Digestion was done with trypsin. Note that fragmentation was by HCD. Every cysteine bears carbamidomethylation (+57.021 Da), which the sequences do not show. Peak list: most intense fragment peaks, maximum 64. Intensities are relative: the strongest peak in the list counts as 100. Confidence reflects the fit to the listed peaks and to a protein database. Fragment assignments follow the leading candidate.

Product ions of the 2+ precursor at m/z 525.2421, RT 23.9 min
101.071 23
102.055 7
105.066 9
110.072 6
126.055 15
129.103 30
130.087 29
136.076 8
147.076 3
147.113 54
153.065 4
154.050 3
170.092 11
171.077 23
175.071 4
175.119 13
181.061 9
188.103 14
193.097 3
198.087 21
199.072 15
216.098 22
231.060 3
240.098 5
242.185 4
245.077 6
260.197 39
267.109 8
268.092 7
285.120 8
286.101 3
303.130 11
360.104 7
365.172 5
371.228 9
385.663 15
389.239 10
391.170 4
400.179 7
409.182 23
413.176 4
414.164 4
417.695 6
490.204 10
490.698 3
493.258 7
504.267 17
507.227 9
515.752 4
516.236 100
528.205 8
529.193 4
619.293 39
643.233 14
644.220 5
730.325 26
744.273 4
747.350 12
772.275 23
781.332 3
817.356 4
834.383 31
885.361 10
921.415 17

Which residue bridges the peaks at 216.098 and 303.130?
Subtraction gives 87.032, which matches the residue mass of serine (S) (87.032).

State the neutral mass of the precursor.
That works out to 1048.470 Da: (m/z − 1.00728) × 2.

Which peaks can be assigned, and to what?
- y1 +K, 147.11
- y2 +L, 260.20
- y3 +E, 389.24
- y4 +N[Deamidated], 504.27
- y5 +D, 619.29
- y6 +Q, 747.35
- y7 +S, 834.38
- y7^2, 417.70
- y8 +S, 921.42
- b2 +QS, 216.10
- b3 +S, 303.13
- y1-H2O, 129.10
- y1-NH3, 130.09
- y2-H2O, 242.19
- y3-H2O, 371.23
- y6-NH3, 730.33
- y6-H2O^2, 365.17
- y7-NH3, 817.36
- y7-NH3^2, 409.18
- b2-H2O, 198.09
- b2-NH3, 199.07
- b3-H2O, 285.12
- b3-NH3, 286.10
- b4-H2O, 413.18
- b4-NH3, 414.16
- b5-H2O, 528.21
- b5-NH3, 529.19
- b6-H2O, 643.23
- b6-NH3, 644.22
- b7-H2O, 772.28
- b8-H2O, 885.36
- a1, 101.07
- a2, 188.10
- precursor-H2O^2, 516.24
- int SS-CO, 147.08
- int SS, 175.07
- int DN[Deamidated], 231.06
- int N[Deamidated]E, 245.08
- int DN[Deamidated]E, 360.10
- immonium E, 102.06

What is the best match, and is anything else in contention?
QSSQDN[Deamidated]ELK
Match confidence: 99%

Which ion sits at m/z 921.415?
Peak at m/z 921.415, assigned y8: the last 8 residues (SSQDNELK), charge 1+.

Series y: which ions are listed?
y1, y2, y3, y4, y5, y6, y7 and y8.

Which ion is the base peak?
m/z 516.236 = precursor-H2O^2; the whole peptide after loss of water.